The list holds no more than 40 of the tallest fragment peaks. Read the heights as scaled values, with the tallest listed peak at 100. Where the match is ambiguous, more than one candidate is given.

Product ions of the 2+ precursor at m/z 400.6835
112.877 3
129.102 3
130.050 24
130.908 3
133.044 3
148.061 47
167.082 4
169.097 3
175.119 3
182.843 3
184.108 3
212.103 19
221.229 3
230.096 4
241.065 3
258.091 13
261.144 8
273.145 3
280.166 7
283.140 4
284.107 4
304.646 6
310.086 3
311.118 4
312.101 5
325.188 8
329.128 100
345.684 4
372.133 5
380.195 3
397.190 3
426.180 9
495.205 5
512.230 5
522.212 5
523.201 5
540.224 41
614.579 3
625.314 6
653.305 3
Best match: C[Carbamidomethyl]PAPNLE
Confidence: 0.98
Also possible: none close
Elemental formula: C33H53N9O12S; Matched intensity: 81%; Observed mass: 799.352 Da; Peptide ends: one end was not made by the enzyme
Annotated peaks: y1 = 148.061, y2 = 261.144, b2 = 258.091, b3 = 329.128, b4 = 426.180, b5 = 540.224, b6 = 653.305, y1-18 = 130.050, b3-18 = 311.118, b5-18 = 522.212, b5-17 = 523.201, a1 = 133.044, a2 = 230.096, a5 = 512.230, a6 = 625.314, internal PA = 169.097, internal PN-28 = 184.108, internal PN = 212.103, internal APN = 283.140, internal PNL = 325.188, internal PAPN = 380.195

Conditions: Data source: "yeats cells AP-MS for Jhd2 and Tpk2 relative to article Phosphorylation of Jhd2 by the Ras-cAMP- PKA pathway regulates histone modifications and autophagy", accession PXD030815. Taxon: Saccharomyces cerevisiae. The sample: material: affinity-purified protein complexes from cell lysate; medium: YPD rich medium; time: grown to OD600 1.0; extract: anti-FLAG or IgG bead affinity purification, on-bead trypsin digest. Cleavage enzyme: trypsin. Recorded with HCD fragmentation (instrument: Q Exactive HF).